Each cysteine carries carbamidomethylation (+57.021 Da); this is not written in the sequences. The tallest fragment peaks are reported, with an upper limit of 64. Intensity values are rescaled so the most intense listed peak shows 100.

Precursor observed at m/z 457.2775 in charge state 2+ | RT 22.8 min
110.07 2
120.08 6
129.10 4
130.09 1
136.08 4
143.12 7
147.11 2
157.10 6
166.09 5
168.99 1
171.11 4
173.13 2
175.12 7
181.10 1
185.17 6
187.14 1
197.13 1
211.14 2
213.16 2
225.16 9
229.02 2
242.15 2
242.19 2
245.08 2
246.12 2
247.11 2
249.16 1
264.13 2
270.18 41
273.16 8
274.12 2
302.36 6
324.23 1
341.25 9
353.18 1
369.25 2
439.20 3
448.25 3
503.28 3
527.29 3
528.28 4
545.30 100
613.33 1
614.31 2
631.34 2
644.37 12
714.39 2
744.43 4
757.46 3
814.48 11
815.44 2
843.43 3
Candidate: VGLVPSSVR
Confidence in the match: 99%
Molecular formula: C40H72N12O12
Error: +1.3 ppm
Matched intensity: 74%
Bond coverage: 6 of 8
Source protein: Alanine dehydrogenase (ald, A0A131MLB3)
Order not shown by the fragments: S6-V8
What each peak is:
  545.30 y5
  270.18 b3
  644.37 y6
  814.48 y8
  341.25 a4
  273.16 y5++
  175.12 y1
  143.12 internal-GL-CO
  185.17 internal-LV-CO
  157.10 b2
  171.11 internal-GL
  528.28 y5-NH3
  129.10 a2
  527.29 y5-H2O
  757.46 y7
  448.25 y4
  369.25 b4
  242.19 a3
  213.16 internal-LV
  197.13 internal-VP

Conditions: The sample is from Legionella pneumophila. The digestion used trypsin. Instrument and fragmentation method: Q Exactive, HCD.